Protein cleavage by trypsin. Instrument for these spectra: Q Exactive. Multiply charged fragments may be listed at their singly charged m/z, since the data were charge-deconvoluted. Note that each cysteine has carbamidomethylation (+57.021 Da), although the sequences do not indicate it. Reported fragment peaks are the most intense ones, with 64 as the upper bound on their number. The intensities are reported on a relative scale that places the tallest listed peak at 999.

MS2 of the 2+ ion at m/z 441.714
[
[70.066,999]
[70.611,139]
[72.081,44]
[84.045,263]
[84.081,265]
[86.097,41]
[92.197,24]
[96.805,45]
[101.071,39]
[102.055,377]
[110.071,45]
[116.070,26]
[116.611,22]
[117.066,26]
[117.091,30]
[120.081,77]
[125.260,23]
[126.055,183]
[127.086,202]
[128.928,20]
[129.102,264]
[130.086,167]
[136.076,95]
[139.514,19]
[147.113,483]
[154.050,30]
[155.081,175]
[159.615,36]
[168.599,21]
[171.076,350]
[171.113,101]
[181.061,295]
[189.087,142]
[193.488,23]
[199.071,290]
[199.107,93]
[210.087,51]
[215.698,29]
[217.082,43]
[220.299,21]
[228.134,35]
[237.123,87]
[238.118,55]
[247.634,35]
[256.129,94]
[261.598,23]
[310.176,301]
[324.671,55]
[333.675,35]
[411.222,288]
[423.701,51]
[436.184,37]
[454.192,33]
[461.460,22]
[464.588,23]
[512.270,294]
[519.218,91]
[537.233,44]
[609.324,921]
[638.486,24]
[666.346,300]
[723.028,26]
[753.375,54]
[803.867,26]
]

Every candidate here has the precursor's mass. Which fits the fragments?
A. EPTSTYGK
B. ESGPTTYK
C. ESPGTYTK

B
The b and y ions that match come to 2 for A, 9 for B and 7 for C.

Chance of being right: 99%
Ions assigned:
147.113: y1
310.176: y2
411.222: y3
512.270: y4
609.324: y5
666.346: y6
333.675: y6++
753.375: y7
217.082: b2
129.102: y1-H2O
130.086: y1-NH3
247.634: y4-H2O++
324.671: y6-H2O++
199.071: b2-H2O
454.192: b5-H2O
102.055: a1
189.087: a2
127.086: int GP-CO
155.081: int GP
171.113: int PT-CO
199.107: int PT
238.118: int GPT-H2O
256.129: int GPT
70.066: immonium P
84.045: immonium E-H2O
84.081: immonium K-NH3
136.076: immonium Y